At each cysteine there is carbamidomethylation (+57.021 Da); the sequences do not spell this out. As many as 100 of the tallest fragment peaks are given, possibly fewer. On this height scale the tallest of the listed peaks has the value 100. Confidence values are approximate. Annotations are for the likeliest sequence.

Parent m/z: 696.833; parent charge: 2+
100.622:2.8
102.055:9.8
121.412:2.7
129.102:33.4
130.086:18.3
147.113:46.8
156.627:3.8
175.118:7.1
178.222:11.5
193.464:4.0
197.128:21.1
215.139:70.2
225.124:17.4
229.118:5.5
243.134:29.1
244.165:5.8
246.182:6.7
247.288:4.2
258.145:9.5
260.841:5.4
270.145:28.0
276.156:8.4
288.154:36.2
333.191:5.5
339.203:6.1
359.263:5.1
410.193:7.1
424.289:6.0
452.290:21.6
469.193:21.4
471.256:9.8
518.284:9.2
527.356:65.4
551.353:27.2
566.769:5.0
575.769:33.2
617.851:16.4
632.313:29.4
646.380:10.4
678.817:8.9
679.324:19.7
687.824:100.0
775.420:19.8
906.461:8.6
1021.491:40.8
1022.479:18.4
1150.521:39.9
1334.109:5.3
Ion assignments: 687.824 [prec-H2O++], 215.139 [a2], 147.113 [y1], 1021.491 [y8], 1150.521 [y9], 129.102 [y1-H2O], 575.769 [y9++], 632.313 [y10++], 243.134 [b2], 469.193 [b4-H2O], 775.420 [y6], 1022.479 [y8 M+1], 130.086 [y1-NH3], 225.124 [b2-H2O], 646.380 [y5], 102.055 [a1], 258.145 [y2-H2O], 518.284 [y4], 906.461 [y7], 276.156 [y2], 566.769 [y9-H2O++]
Proposed sequence: ELEDMEKELEK 99%
Modified residues: none; Molecular formula: C58H97N13O24S; Calculated monoisotopic mass: 1391.6490 Da; Measured neutral mass: 1391.651 Da; Residues the ladder does not order: E8-L9

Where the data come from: MS instrument: Orbitrap Fusion ETD | fragmentation: HCD. Origin: chemical peptide synthesis.